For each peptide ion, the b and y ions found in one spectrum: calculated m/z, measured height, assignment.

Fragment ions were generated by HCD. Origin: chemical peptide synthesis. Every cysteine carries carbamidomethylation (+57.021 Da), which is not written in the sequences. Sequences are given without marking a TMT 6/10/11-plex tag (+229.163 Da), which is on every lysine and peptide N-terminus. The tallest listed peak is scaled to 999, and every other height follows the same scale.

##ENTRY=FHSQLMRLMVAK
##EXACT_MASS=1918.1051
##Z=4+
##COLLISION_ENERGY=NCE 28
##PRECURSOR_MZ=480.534
224.160;49 = y2++
257.652;366 = b2++
273.694;24 = y3++
301.168;268 = b3++
365.198;268 = b4++
376.276;366 = y1
377.239;146 = b1
414.904;97 = b8+++
421.740;97 = b5++
447.313;658 = y2
458.584;317 = b9+++
469.279;73 = y10+++
473.807;73 = y6++
491.607;195 = b10+++
514.298;487 = b2
514.965;24 = y11+++
539.327;560 = y7++
546.381;219 = y3
595.869;999 = y8++
601.330;97 = b3
621.853;73 = b8++
659.899;487 = y9++
687.373;244 = b9++
703.415;341 = y10++
729.388;24 = b4
736.907;97 = b10++

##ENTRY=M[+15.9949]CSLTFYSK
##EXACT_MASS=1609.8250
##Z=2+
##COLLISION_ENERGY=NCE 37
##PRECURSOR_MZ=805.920
376.276;759 = y1
377.206;170 = b1
463.308;939 = y2
537.236;60 = b2
624.268;90 = b3
626.371;839 = y3
737.352;80 = b4
773.440;999 = y4
838.400;100 = b5
874.487;719 = y5
985.468;50 = b6
987.571;320 = y6
1074.603;609 = y7
1148.532;30 = b7
1234.634;390 = y8

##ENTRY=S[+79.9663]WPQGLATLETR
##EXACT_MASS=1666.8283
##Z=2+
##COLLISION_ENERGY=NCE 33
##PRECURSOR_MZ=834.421
175.119;300 = y1
276.167;999 = y2
397.169;939 = b1
405.209;110 = y3
518.293;110 = y4
543.301;110 = y10++
583.248;80 = b2
619.341;110 = y5
636.341;20 = y11++
690.378;170 = y6
803.462;90 = y7
808.359;90 = b4
860.484;170 = y8
865.381;40 = b5
978.465;50 = b6
988.542;50 = y9
1049.502;40 = b7
1085.595;759 = y10
1271.674;290 = y11
1392.676;30 = b10